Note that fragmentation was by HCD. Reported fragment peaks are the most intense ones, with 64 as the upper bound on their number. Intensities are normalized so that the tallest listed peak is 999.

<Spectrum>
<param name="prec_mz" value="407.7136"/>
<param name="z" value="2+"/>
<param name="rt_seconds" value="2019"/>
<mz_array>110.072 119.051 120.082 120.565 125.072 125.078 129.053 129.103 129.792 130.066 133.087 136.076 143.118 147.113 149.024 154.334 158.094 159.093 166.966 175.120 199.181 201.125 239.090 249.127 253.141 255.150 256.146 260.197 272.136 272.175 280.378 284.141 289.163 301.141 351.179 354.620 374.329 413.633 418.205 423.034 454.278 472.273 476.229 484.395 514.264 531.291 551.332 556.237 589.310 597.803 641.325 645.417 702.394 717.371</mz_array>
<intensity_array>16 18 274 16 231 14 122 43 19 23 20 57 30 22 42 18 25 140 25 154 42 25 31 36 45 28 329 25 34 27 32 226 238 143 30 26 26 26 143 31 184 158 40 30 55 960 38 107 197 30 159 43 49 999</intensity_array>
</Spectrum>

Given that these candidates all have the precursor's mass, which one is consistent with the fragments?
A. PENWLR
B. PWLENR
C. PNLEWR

PWLENR, labeled B. b and y ions matched: 2 for A, 6 for B and 2 for C.

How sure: high
Fragment annotation:
y1-NH3: 158.094
W immonium: 159.093
y1: 175.120
a2: 256.146
y2-NH3: 272.136
b2: 284.141
y2: 289.163
y3: 418.205
y4-NH3: 514.264
y4: 531.291
y5: 717.371